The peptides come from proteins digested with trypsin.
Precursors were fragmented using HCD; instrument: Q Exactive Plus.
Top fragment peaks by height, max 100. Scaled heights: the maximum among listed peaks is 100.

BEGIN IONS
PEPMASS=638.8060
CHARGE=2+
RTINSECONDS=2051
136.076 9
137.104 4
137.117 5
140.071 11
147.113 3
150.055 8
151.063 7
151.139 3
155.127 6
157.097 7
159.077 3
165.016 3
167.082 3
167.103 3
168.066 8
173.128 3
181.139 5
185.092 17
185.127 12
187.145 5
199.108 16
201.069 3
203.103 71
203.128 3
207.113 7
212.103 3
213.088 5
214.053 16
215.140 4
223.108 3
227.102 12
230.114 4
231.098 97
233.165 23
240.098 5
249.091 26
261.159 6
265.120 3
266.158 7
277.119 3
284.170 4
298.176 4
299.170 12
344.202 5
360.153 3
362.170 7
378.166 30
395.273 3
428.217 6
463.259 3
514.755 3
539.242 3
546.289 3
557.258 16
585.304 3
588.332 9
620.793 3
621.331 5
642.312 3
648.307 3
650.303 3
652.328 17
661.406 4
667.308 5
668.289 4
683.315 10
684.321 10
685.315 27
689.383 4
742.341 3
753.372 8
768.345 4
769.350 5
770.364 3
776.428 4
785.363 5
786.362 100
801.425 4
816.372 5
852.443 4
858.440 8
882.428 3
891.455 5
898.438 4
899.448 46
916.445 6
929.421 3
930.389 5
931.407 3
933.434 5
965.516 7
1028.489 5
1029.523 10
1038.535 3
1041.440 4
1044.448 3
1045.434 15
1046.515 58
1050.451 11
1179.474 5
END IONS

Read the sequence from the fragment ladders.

The precursor sits at m/z 638.8060 with charge 2+, so the neutral mass is 1275.597 Da.

In the y series, reading runs from the C-terminus and begins at water plus a proton (19.018):
y1 185.127: +166.109 = R(+10.01)
y2 299.170: +114.043 = N
y3 428.217: +129.047 = E
y4 557.258: +129.041 = E
y5 685.315: +128.057 = Q
y6 786.362: +101.047 = T
y7 899.448: +113.086 = L/I
y8 1046.515: +147.067 = F
Delta mass, final y ion to intact peptide (MH+): 230.09 = a gap that may be E + T, or M + V (this step gives no order)

The b series goes from the N-terminus, and its starting value is a proton (1.007):
b2 231.098: +230.091 = a gap that may be E + T, or M + V (this step gives no order)
b3 378.166: +147.068 = F

Putting the steps together: <gap 230.091>FLTQEENR[Label:13C(6)15N(4)]. This is not a full sequence. L is written for L/I.

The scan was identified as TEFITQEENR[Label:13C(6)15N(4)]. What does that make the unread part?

- TE: calculated 230.090, observed 230.091
The whole peptide comes to 1275.597 Da, against 1275.597 measured.

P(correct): 0.99
Fragment assignments: [(185.127, "y1"), (187.145, "int IT-CO"), (203.103, "a2"), (212.103, "int TQ-H2O"), (213.088, "b2-H2O"), (215.140, "int IT"), (230.114, "int TQ"), (231.098, "b2"), (233.165, "int FI-CO"), (261.159, "int FI"), (277.119, "int EF"), (299.170, "y2"), (360.153, "b3-H2O"), (378.166, "b3"), (428.217, "y3"), (514.755, "y8-H2O++"), (539.242, "y4-H2O"), (557.258, "y4"), (667.308, "y5-H2O"), (668.289, "y5-NH3"), (685.315, "y5"), (768.345, "y6-H2O"), (786.362, "y6"), (882.428, "y7-NH3"), (899.448, "y7"), (1046.515, "y8")]